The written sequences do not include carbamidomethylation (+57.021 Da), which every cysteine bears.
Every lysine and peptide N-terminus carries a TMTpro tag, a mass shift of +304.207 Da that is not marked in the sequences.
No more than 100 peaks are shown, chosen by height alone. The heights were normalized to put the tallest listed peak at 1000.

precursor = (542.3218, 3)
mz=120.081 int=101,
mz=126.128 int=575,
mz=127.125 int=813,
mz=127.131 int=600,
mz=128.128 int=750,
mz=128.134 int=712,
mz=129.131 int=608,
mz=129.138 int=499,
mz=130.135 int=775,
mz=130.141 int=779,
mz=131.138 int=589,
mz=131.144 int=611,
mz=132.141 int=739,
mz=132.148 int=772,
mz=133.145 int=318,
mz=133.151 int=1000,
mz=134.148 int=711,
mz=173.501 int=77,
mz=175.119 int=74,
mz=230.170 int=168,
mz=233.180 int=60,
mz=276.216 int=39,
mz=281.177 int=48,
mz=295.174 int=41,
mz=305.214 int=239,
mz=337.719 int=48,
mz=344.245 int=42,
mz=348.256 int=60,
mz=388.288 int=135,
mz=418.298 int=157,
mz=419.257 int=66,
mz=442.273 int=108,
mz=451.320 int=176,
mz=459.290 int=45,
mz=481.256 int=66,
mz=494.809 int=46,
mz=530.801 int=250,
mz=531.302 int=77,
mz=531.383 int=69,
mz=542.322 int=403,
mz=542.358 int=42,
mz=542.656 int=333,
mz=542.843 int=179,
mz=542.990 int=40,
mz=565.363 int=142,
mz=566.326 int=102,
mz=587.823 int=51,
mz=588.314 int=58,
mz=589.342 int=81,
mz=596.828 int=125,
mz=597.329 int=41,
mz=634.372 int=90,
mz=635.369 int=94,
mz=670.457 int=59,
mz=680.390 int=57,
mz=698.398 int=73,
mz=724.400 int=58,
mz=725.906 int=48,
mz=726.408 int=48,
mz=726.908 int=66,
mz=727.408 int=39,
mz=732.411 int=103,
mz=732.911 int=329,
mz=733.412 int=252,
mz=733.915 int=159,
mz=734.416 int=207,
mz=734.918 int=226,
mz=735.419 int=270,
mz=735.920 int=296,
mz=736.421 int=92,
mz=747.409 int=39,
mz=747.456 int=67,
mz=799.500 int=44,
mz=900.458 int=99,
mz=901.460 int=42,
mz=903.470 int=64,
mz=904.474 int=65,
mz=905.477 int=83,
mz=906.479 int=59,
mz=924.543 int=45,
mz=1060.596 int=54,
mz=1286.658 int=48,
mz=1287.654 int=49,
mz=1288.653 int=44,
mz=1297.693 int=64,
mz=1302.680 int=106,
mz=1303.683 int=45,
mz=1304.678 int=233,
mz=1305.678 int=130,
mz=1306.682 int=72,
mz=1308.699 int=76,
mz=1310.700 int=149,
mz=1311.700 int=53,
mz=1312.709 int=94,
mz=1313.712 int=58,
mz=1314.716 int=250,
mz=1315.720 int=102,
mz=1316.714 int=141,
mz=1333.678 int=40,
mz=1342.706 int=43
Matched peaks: 451.32 y1 +K, 565.36 y2 +N, 680.39 y3 +D, 418.30 b1 +L, 531.38 b2 +L, 344.25 b3++ +R, 1060.60 b6 +EED, 530.80 b6++, 587.82 b7++ +N, 670.46 b3-NH3, 799.50 b4-NH3, 542.32 precursor+++, 305.21 cleaved tag, 126.13 reporter, 127.13 reporter, 127.13 reporter, 128.13 reporter, 128.13 reporter, 129.13 reporter, 129.14 reporter, 130.14 reporter, 130.14 reporter, 131.14 reporter, 131.14 reporter, 132.14 reporter, 132.15 reporter, 133.15 reporter, 133.15 reporter, 134.15 reporter, 531.30 b6++ isotope, 542.66 precursor+++ isotope, 542.99 precursor+++ 2nd isotope
Proposed peptide: LLREEDNK, 0.99
Precursor mass error: -0.3 ppm | Species: Rattus norvegicus | Neutral mass: 1623.944 Da | Residues the ladder does not order: none

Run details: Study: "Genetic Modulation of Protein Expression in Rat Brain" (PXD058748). The sample comes from Rattus norvegicus. Conditions of this sample: material: whole brain. Proteolysis: trypsin. Run on Orbitrap Fusion, fragmented with HCD.